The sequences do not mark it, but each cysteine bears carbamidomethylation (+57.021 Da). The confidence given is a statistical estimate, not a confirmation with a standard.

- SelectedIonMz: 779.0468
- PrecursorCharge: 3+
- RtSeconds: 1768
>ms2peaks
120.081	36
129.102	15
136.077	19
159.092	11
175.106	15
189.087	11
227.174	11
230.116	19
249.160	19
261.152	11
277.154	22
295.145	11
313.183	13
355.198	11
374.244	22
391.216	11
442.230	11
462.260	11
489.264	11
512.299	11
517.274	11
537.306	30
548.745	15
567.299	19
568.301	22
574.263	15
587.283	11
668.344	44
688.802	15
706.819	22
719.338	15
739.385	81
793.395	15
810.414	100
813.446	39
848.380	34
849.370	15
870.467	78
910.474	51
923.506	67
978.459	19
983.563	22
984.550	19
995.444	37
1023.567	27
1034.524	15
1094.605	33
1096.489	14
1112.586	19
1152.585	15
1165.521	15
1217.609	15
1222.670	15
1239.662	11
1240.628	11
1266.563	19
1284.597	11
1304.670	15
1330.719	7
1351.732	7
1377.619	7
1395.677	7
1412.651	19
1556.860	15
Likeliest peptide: YLGEQQEFTSTQLAAMYINK
Probability: 0.99
Calculated monoisotopic mass: 2334.1202 Da; Precursor mass error: -0.7 ppm; Explained intensity: 53%; Bond coverage: 13 of 19; Observed mass: 2334.119 Da; Residues whose order the peaks leave open: Y1-L2, G3-Q6, S10-T11, N19-K20
Peak identities:
y2	261.15
y3	374.24
y4	537.31
y5	668.34
y6	739.39
y7	810.41
y8	923.51
y8^2	462.26
y11	1239.66
b2	277.15
b6	719.34
b7	848.38
b8	995.44
b9	1096.49
b11	1284.60
b12	1412.65
y1-18	129.10
y7-17	793.40
y9-17	1034.52
y10-17^2	568.30
b10-18	1165.52
b11-18	1266.56
a2	249.16
internal TS	189.09
internal TQ	230.12
immonium F	120.08
immonium Y	136.08

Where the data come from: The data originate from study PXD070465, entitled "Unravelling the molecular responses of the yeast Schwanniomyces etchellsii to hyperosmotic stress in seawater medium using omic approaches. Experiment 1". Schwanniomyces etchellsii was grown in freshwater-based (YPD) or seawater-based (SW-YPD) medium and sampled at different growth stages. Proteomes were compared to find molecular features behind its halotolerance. Proteins were digested with trypsin. Instrument used: TripleTOF 6600+.